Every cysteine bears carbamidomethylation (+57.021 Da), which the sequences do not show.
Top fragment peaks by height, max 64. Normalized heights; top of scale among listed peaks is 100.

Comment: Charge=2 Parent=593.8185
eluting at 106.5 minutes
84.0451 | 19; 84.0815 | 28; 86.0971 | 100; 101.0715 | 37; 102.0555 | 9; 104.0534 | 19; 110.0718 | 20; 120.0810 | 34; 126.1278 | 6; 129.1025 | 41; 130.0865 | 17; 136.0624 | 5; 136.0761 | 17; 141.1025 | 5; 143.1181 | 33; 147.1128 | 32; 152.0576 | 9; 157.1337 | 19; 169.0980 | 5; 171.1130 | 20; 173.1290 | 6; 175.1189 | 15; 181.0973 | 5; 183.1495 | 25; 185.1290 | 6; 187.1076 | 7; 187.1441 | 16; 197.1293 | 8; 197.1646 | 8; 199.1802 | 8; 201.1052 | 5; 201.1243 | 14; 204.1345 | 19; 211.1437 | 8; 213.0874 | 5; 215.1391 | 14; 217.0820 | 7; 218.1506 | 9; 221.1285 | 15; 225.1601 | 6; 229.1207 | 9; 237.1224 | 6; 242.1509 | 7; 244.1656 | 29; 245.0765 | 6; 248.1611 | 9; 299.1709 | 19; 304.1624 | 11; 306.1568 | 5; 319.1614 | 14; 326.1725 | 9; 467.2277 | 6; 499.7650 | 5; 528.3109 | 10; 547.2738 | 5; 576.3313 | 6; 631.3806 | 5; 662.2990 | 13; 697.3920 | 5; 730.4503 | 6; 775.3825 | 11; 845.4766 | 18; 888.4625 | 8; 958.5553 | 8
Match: GLQLIDEVN(+0.98)GK
Confidence: 99%
Mods: deamidation on N9
Mass error: -1.4 ppm
Intensity explained: 48%
Organism: Caenorhabditis elegans
Neutral mass: 1185.622 Da
Peak assignments:
| m/z | ion |
|---|---|
| 86.0971 | L/I immonium |
| 129.1025 | y1-H2O |
| 101.0715 | Q immonium |
| 143.1181 | a2 |
| 147.1128 | y1 |
| 84.0815 | K-NH3 immonium |
| 171.1130 | b2 |
| 204.1345 | y2 |
| 299.1709 | b3 |
| 84.0451 | E-H2O immonium |
| 130.0865 | y1-NH3 |
| 319.1614 | y3 |
| 662.2990 | y6 |
| 775.3825 | y7 |
| 102.0555 | E immonium |
| 888.4625 | y8 |
| 187.1076 | y2-NH3 |
| 499.7650 | y9-H2O++ |
| 547.2738 | y5 |

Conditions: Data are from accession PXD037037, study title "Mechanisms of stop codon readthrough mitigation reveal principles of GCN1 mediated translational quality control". Organisms in this study: Caenorhabditis elegans and Homo sapiens. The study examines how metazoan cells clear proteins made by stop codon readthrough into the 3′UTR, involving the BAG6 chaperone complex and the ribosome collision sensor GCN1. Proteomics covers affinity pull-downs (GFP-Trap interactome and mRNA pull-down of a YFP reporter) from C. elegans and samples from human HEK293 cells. Enzyme: trypsin. The spectra come from Q Exactive HF, and fragmentation was by HCD.